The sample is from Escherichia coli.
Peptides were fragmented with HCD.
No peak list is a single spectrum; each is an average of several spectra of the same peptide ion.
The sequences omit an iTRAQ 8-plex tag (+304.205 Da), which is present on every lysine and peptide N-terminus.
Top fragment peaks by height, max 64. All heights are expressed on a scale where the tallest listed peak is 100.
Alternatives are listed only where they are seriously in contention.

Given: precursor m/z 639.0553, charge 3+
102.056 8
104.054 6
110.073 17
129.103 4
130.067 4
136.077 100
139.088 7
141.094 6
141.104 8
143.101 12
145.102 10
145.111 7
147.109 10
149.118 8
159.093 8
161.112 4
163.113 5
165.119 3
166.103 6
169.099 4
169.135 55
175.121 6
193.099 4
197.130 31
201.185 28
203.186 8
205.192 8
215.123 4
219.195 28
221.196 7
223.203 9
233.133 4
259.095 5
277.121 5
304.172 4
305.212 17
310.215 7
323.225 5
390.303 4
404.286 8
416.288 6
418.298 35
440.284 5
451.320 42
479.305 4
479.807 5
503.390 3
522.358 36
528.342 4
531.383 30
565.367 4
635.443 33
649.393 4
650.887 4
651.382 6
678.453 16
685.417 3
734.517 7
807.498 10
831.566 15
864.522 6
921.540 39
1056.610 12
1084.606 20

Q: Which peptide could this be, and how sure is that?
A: LLFEGGYPVLAK - 99%

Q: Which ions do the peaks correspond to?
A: immonium Y = 136.077; int. PV-CO = 169.135; y1 = 451.320; b6 = 921.540; y2 = 522.358; b1 = 418.298; y3 = 635.443; int. PV = 197.130; b2 = 531.383; b7 = 1084.606; tag ion = 305.212; b3 = 678.453; y5 = 831.566; a7 = 1056.610; b4 = 807.498; immonium E = 102.056; int. PVL = 310.215; y4 = 734.517; b5 = 864.522; y5++ = 416.288; int. FE = 277.121; a1 = 390.303; a2 = 503.390

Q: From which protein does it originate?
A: tRNA (guanosine(18)-2'-O)-methyltransferase (trmH, P0AGJ2), residues 186 to 197.

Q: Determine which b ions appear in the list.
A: b1, b2, b3, b4, b5, b6 and b7.